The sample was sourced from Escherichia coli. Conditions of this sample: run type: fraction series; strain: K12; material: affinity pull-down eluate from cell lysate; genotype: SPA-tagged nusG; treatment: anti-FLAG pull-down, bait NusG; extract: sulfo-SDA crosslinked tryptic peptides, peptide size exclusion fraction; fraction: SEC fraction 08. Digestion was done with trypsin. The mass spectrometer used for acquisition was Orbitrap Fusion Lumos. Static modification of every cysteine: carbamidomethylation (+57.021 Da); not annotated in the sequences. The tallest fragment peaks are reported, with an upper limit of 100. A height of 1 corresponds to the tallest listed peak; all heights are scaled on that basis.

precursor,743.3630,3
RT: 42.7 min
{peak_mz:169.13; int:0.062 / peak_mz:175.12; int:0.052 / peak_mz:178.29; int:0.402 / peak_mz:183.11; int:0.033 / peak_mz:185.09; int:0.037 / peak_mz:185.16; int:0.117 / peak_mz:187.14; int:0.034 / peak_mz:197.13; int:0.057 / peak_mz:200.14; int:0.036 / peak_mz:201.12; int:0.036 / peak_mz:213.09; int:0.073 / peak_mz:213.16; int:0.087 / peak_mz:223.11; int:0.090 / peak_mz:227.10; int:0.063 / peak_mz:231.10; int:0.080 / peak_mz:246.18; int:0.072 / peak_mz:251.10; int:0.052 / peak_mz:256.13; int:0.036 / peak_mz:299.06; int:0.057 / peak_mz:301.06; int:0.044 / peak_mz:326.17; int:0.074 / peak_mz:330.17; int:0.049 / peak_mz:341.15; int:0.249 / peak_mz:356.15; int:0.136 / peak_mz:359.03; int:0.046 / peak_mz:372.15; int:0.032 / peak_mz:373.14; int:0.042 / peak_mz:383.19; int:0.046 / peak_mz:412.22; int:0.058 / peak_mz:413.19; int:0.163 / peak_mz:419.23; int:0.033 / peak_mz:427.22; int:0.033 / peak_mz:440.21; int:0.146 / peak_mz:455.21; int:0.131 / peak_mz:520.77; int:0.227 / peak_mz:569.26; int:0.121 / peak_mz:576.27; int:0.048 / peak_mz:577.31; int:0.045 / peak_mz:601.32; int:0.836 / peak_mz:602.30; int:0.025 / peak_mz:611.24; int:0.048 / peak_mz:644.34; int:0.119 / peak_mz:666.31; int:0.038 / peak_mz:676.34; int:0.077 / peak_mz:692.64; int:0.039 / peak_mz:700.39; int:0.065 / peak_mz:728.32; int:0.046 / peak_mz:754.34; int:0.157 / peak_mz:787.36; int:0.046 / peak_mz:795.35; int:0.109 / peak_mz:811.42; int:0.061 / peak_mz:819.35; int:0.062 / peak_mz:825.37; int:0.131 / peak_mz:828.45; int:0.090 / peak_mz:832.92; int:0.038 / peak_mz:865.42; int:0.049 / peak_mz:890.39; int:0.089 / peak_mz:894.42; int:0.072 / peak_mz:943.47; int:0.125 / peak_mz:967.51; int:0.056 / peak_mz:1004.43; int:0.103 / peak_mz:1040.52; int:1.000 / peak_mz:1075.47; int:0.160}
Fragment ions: 246.18 = y2 +VK, 601.32 = y5 +PEE, 700.39 = y6 +V, 828.45 = y7 +Q, 943.47 = y8 +D, 1040.52 = y9 +P, 520.77 = y9++, 577.31 = y10++ +L, 251.10 = b2 +YS, 576.27 = b5 +PVE, 819.35 = b8 +GAD, 890.39 = b9 +A, 1004.43 = b10 +N, 1075.47 = b11 +A, 811.42 = y7-NH3, 223.11 = a2, 169.13 = internal-PV-CO, 185.09 = internal-SP, 197.13 = internal-PV, 213.09 = internal-PD, 227.10 = internal-PE, 326.17 = internal-PVE, 341.15 = internal-PDQ, 356.15 = internal-PEE, 372.15 = internal-ADAN, 373.14 = internal-EGAD, 383.19 = internal-PVEG, 440.21 = internal-PDQV, 455.21 = internal-VPEE, 569.26 = internal-PVEGAD, 666.31 = internal-PDQVPE
Proposed peptides:
- YSPVEGADANALPDQVPEEVK | very high
Mods: none | Elemental formula: C97H150N24O36 | Calculated monoisotopic mass: 2227.0645 Da | Error: +1.2 ppm | Explained intensity: 65% | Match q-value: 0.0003 | Protein match: Ribosomal protein uS12 methylthiotransferase RimO (rimO, P0AEI5) | Protein positions: 336-356